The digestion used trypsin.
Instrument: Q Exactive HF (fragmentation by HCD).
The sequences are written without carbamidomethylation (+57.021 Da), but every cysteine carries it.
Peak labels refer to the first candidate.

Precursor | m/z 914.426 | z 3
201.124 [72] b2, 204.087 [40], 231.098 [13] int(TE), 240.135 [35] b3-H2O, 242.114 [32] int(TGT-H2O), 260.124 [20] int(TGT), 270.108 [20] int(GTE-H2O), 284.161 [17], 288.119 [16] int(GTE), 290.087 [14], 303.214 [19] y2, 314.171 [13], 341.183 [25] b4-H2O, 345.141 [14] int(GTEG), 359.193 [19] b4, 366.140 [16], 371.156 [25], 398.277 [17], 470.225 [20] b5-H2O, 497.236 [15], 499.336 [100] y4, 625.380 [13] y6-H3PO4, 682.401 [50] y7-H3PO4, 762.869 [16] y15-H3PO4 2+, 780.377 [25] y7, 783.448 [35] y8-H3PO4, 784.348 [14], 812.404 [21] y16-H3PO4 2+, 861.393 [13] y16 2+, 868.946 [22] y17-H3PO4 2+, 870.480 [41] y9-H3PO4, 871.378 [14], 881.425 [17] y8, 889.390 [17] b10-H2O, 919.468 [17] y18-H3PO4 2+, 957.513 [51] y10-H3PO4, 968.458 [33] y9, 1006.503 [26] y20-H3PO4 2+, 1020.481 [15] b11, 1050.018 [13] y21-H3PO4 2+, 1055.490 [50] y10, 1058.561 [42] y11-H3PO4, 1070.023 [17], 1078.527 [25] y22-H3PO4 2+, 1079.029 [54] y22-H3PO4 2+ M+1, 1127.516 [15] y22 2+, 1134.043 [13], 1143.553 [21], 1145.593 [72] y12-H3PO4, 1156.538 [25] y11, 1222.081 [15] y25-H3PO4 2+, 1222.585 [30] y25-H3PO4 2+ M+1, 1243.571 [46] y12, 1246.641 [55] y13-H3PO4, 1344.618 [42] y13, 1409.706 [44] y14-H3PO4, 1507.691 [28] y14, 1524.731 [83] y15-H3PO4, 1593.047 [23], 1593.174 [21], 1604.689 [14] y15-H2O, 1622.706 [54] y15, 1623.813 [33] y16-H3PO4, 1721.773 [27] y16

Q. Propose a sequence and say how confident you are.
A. VTGTEGSSSTLVDYTSTSSTGGS(ph)PVRK
ID confidence: 99%
Runners-up: none

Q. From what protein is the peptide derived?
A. E3 ubiquitin-protein ligase RBBP6 (RBBP6, Q7Z6E9), residues 1255 to 1281.

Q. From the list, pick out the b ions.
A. b2, b4 and b11.

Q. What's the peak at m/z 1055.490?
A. The peak at m/z 1055.490 is y10: the last 10 residues (SSTGGSPVRK), charge 1+.

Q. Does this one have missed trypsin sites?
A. 1, on the C-terminal side of R26.